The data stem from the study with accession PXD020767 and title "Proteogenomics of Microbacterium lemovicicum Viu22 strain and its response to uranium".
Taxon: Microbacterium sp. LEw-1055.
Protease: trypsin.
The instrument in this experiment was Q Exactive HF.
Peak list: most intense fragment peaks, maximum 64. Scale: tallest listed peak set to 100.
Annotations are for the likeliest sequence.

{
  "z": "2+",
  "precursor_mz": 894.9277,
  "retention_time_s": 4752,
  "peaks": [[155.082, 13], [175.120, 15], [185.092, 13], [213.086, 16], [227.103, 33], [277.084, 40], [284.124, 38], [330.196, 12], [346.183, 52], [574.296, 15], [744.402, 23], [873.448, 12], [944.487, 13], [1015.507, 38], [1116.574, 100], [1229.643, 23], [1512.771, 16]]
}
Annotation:
175.120	y(1) +R
346.183	y(3) +NG
574.296	y(5) +LD
744.402	y(7) +AV
873.448	y(8) +E
944.487	y(9) +A
1015.507	y(10) +A
1116.574	y(11) +T
1229.643	y(12) +I
1512.771	y(15) +GPE
277.084	b(2) +M[+15.9949]E
213.086	b(2)-CH4SO
155.082	internal-GP
227.103	internal-PE
284.124	internal-EGP
Peptide candidates: {"M[+15.9949]EGPEITAAEAVLDNGR": 0.99}
Modifications: oxidation on M1 | Elemental formula: C73H121N21O29S | Calculated monoisotopic mass: 1787.8360 Da | Error: +2.7 ppm | Explained intensity: 95% | Bond coverage: 10 of 16 | Protein match: Polyribonucleotide nucleotidyltransferase (pnp, A0A147F1T9) | Observed mass: 1787.841 Da | Order not fixed by the main ion series: M1-E2, G3-E5, A11-V12, L13-D14, N15-G16